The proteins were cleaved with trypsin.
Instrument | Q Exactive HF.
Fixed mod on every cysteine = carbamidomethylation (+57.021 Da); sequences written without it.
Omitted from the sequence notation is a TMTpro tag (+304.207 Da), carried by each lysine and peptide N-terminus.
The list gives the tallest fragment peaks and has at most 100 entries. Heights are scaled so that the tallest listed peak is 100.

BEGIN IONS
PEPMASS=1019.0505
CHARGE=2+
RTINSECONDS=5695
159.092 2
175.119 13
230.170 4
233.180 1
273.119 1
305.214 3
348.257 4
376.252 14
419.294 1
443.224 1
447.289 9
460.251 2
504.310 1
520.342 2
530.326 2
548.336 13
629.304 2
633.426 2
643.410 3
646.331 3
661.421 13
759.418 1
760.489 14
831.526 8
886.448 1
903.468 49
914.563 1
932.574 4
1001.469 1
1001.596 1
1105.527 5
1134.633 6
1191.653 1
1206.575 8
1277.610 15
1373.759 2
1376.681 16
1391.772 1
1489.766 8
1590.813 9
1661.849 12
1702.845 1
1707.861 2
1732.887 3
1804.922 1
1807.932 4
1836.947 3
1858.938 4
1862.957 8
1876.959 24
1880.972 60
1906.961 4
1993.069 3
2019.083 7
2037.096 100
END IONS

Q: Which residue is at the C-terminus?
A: The residue is arginine (R).

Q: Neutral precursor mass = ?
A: With 1.00728 as the proton mass, (m/z − 1.00728) × 2 = 2036.086 Da.

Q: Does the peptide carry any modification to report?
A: Modifications to report: none.

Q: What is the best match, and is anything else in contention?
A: AATIVATSDGSLWGLDR, probability 0.99

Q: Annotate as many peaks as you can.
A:
159.09  imm W
175.12  y1
273.12  y2-17
305.21  tag ion
348.26  a1
376.25  b1
419.29  a2
443.22  y4-17
447.29  b2
460.25  y4
520.34  a3
530.33  b3-18
548.34  b3
629.30  y5-17
633.43  a4
643.41  b4-18
646.33  y5
661.42  b4
759.42  y6
760.49  b5
831.53  b6
886.45  y8-17
903.47  y8
914.56  b7-18
932.57  b7
1001.47  y9-17
1001.60  b8-18
1105.53  y10
1134.63  b9
1191.65  b10
1206.58  y11
1277.61  y12
1373.76  b12-18
1376.68  y13
1391.77  b12
1489.77  y14
1590.81  y15
1661.85  y16
2037.10  p

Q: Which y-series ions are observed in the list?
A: y1, y4, y5, y6, y8, y10, y11, y12, y13, y14, y15 and y16.

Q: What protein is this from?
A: cAMP-dependent protein kinase type II-alpha regulatory subunit (Prkar2a, P12368), residues 215 to 231.